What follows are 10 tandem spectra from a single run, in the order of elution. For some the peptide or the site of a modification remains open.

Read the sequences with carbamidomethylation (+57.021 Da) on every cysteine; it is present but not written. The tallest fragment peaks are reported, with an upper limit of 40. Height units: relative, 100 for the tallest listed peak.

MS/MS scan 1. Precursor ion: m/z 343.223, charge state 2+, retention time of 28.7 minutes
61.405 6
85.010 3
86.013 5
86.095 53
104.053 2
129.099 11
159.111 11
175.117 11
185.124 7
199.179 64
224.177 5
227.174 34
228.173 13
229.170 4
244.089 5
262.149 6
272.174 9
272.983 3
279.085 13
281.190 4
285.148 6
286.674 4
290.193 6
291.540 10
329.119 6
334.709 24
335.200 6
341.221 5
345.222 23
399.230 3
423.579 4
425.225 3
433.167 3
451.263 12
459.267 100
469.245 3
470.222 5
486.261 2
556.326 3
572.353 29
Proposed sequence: not identified

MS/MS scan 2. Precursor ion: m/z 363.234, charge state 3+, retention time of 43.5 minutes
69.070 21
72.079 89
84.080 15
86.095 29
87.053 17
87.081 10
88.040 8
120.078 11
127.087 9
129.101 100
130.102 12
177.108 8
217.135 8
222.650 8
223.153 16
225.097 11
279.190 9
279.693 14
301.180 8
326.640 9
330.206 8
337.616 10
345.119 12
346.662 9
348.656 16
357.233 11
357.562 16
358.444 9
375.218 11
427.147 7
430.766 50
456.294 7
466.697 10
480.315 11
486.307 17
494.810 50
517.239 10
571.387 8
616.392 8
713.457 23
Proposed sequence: VKFPIKLDK - 0.95
Cleavages seen: 4 of 8
Order taken from the database: F3-P4, I5-K6, L7-K9
Fragment matches:
y3: 375.218
y5: 616.392
y7 2+: 430.766
y8 2+: 494.810
y8 3+: 330.206
b6: 713.457
b6 2+: 357.233
y1-H2O: 129.101
imm(V): 72.079
imm(K-NH3): 84.080
imm(L/I): 86.095
imm(F): 120.078
y1-H2O isotope: 130.102

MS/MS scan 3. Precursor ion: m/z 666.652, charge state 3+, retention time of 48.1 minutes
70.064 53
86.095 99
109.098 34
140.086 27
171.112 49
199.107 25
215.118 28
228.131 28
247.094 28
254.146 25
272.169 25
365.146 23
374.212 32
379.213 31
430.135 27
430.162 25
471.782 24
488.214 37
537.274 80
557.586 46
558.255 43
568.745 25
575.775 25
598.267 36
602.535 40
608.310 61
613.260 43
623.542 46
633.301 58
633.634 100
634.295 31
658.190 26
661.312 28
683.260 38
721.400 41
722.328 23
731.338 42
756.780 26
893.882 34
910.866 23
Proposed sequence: TPDNEKYPSMNLAYAAGR - 0.90
Cleavages seen: 5 of 17
Order taken from the database: T1-P2, D3-N11, A15-R18
Fragment matches:
y4: 374.212
y5: 537.274
y6: 608.310
y7: 721.400
b2: 199.107
b13 2+: 731.338
y2-NH3: 215.118
b13-H2O 2+: 722.328
a2: 171.112
imm(P): 70.064
imm(L/I): 86.095

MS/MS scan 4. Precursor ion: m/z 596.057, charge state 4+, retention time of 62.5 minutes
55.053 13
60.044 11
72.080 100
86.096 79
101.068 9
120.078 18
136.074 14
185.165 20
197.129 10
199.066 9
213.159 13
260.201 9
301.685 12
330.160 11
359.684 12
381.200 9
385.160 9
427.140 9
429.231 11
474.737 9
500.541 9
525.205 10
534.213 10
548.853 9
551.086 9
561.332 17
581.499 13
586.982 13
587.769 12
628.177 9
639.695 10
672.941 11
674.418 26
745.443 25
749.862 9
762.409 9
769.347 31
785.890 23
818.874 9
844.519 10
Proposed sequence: ILHFHNNMTGDEGAVAISEVVK - 0.60; anything else - 0.40
Fragment matches:
y5: 561.332
y6: 674.418
y7: 745.443
y8: 844.519
b6: 762.409
b14 2+: 769.347
b15 2+: 818.874
imm(S): 60.044
imm(V): 72.080
imm(L/I): 86.096
imm(F): 120.078

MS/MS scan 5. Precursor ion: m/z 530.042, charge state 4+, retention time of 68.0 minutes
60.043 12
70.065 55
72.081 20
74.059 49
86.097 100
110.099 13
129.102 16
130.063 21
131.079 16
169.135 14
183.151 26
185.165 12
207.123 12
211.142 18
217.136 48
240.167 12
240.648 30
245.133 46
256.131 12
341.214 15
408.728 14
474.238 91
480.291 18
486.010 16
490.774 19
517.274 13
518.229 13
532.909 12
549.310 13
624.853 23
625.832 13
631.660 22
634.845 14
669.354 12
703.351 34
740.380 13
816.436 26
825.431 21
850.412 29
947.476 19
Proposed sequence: TGPLVGGWTPIKDLSDPHVK - 0.90
Cleavages seen: 5 of 19
Order taken from the database: T1-P3, L4-V5, G6-T9, P10-D16, P17-V19
Fragment matches:
y1 2+: 74.059
y4: 480.291
y4 2+: 240.648
y11 2+: 624.853
y15 2+: 825.431
b3: 256.131
y1-H2O: 129.102
y15-H2O 2+: 816.436
imm(P): 70.065
imm(V): 72.081
imm(L/I): 86.097

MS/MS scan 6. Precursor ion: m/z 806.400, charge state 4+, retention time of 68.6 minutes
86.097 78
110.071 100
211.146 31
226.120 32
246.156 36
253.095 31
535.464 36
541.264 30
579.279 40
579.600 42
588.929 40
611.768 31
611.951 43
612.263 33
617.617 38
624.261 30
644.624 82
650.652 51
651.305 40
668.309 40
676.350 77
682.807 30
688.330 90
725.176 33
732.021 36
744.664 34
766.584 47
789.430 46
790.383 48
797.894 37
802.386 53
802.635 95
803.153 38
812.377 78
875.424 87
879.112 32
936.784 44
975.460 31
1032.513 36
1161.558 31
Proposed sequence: no peptide assigned

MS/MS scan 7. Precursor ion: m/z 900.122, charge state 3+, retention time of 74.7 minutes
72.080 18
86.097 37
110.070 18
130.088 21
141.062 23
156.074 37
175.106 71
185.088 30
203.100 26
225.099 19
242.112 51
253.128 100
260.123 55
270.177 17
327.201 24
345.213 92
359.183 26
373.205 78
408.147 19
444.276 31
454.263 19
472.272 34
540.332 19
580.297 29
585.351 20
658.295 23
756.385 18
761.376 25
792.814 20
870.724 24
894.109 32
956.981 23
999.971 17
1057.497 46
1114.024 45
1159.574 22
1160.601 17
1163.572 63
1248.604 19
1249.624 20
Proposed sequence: unidentified

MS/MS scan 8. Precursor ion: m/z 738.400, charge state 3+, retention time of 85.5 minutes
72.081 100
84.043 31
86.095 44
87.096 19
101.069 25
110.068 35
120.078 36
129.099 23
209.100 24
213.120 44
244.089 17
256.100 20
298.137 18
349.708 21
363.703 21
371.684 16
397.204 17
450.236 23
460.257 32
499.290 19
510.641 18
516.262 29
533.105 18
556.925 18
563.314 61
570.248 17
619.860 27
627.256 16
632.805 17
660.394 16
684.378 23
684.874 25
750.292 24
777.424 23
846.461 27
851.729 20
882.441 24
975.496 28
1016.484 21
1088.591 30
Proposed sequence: AHAVHPITAVQLEWSLWVR - 0.90
Cleavages seen: 8 of 18
Order taken from the database: A1-H2, A3-H5, P6-I7, T8-V10, S15-R19
Fragment matches:
y5: 660.394
y6: 846.461
y7: 975.496
y8: 1088.591
b2: 209.100
b5: 516.262
b7 2+: 363.703
b10 2+: 499.290
b11 2+: 563.314
b12 2+: 619.860
b13 2+: 684.378
b14 2+: 777.424
y11-H2O 2+: 684.874
imm(V): 72.081
imm(L/I): 86.095
imm(H): 110.068

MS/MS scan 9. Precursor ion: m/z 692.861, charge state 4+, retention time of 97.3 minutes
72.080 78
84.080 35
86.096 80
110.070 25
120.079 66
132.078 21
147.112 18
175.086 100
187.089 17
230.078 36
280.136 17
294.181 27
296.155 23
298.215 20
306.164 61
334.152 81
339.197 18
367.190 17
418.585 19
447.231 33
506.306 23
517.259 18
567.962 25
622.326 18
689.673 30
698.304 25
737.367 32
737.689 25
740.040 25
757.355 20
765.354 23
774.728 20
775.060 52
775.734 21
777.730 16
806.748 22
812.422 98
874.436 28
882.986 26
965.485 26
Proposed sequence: FWILAAHPEMNLLAAGHDSGMIVFK - 0.65; anything else - 0.35
Fragment matches:
y1: 147.112
y2: 294.181
y9 2+: 517.259
y18 2+: 965.485
y19 3+: 689.673
y22 3+: 774.728
y23 3+: 812.422
y24 3+: 874.436
b2: 334.152
b3: 447.231
a2: 306.164
imm(V): 72.080
imm(K-NH3): 84.080
imm(L/I): 86.096
imm(H): 110.070
imm(F): 120.079
y22 3+ isotope: 775.060

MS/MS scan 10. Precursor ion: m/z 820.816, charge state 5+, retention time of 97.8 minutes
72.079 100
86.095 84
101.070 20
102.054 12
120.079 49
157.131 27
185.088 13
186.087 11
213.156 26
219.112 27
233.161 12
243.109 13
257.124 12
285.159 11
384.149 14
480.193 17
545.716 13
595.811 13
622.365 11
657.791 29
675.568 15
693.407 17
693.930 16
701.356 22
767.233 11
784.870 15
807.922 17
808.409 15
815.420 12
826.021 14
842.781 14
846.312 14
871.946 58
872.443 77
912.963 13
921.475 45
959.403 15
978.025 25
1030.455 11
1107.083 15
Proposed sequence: no peptide assigned

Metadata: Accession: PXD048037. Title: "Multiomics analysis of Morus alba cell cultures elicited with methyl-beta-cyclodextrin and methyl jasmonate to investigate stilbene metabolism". The biological material was derived from Morus alba. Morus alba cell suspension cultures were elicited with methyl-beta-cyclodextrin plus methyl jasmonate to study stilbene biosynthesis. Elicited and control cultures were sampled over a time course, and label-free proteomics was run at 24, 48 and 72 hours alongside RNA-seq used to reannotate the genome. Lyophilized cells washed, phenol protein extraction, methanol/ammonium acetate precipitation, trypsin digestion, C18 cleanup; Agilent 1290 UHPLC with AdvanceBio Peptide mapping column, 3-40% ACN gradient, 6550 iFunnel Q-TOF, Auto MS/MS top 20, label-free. Sample conditions: material: suspension culture cells; extract: total protein, phenol extraction, tryptic digest; time: 72 h. The protease here was trypsin. Spectra were recorded on 6550 iFunnel Q-TOF LC/MS using CID fragmentation.